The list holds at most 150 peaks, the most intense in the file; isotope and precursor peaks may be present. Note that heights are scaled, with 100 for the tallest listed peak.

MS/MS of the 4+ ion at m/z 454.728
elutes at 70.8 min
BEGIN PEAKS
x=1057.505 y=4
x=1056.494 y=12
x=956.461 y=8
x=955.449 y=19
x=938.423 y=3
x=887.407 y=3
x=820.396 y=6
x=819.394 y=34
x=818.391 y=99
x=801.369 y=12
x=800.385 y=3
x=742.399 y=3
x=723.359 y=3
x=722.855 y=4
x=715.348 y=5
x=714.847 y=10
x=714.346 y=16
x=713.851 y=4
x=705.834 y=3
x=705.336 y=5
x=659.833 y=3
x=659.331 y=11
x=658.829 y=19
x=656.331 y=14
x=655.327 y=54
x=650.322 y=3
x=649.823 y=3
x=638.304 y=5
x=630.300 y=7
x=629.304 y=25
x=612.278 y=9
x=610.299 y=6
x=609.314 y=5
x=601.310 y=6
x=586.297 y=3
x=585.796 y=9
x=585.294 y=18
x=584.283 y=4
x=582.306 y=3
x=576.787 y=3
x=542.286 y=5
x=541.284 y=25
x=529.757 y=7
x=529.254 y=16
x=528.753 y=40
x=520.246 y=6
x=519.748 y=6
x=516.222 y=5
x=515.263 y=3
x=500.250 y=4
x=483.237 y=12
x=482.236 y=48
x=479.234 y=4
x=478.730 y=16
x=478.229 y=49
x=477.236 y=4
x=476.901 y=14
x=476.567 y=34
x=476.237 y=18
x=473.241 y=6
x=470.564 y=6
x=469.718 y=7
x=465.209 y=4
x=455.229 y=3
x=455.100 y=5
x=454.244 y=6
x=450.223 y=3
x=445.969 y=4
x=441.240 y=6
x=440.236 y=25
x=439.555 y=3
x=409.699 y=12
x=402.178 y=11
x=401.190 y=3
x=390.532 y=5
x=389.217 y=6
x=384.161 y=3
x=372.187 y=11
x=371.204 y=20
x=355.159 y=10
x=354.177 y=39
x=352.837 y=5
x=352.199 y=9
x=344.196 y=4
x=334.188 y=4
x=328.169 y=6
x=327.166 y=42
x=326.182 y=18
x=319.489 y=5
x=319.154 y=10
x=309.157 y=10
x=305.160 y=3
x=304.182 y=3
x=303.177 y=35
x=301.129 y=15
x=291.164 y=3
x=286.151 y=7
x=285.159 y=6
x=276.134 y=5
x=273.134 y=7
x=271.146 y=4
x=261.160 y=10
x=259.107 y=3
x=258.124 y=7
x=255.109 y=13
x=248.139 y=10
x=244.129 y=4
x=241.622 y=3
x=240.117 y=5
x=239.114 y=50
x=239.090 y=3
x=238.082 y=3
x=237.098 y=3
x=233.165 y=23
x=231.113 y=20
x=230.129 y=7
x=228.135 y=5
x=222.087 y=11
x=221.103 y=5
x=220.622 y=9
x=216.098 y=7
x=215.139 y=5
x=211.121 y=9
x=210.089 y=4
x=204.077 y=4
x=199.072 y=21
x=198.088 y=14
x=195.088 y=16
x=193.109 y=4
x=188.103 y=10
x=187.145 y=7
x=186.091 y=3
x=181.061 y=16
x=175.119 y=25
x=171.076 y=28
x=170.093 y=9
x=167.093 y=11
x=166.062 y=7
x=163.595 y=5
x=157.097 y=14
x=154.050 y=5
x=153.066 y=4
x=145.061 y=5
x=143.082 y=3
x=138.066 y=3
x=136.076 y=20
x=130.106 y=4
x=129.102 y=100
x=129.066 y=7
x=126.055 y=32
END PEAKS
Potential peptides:
1) QSGVQFLTHYNTHQR (confident, 99%)
Mods: none | Bonds covered: 13 of 14 | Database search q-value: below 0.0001 | Protein's organism: Leishmania tarentolae | Order taken from the database: Q1-S2
Peaks accounted for:
int(GV-CO)	129.102
int(GV-CO) M+1	130.106
imm. Y	136.076
int(SG)	145.061
int(GV)	157.097
y1	175.119
int(LT-CO)	187.145
a2	188.103
b2-H2O	198.088
b2-NH3	199.072
int(TH-CO)	211.121
int(LT)	215.139
b2	216.098
y3^2	220.622
int(TH-H2O)	221.103
int(VQ)	228.135
int(FL-CO)	233.165
int(TH)	239.114
int(TH) M+1	240.117
int(SGV)	244.129
int(QF-CO)	248.139
b3-H2O	255.109
int(FL)	261.160
y4^2	271.146
int(HY-CO)	273.134
int(QF)	276.134
y2-NH3	286.151
int(HY)	301.129
y2	303.177
y2 M+1	304.182
y7^3	319.154
y7^3 M+1	319.489
int(LTH-H2O)	334.188
int(LTH)	352.199
y8^3	352.837
b4-H2O	354.177
b4-NH3	355.159
b4	372.187
int(QFL)	389.217
y9^3	390.532
y6-NH3^2	401.190
int(THY)	402.178
y6^2	409.699
y10^3	439.555
y3	440.236
y3 M+1	441.240
p-H2O^4	450.223
y7-NH3^2	469.718
y7^2	478.229
y7^2 M+1	478.730
y7^2 M+2	479.234
y11^3	482.236
b5	500.250
y12^3	515.263
int(THYN)	516.222
y8-H2O^2	519.748
y8-H2O^2 M+1	520.246
y8^2	528.753
y8^2 M+1	529.254
y8^2 M+2	529.757
y4	541.284
y4 M+1	542.286
y9^2	585.294
y9^2 M+1	585.796
y9^2 M+2	586.297
b6-H2O	629.304
b11^2	638.304
y10-H2O^2	649.823
y10-H2O^2 M+1	650.322
y5	655.327
y5 M+1	656.331
y10^2	658.829
y10^2 M+1	659.331
y10^2 M+2	659.833
y11-H2O^2	713.851
y11-NH3^2	714.346
y11-NH3^2 M+1	714.847
y11-NH3^2 M+2	715.348
y11^2	722.855
y11^2 M+1	723.359
y6-H2O	800.385
y6-NH3	801.369
y6	818.391
y6 M+1	819.394
y6 M+2	820.396
y7-NH3	938.423
y7	955.449
y8	1056.494
y8 M+1	1057.505

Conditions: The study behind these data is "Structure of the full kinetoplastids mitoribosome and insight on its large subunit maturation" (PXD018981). The study covers Leishmania tarentolae and Trypanosoma cruzi cruzi. Digest: trypsin. Instrument: Q Exactive; fragmentation: HCD.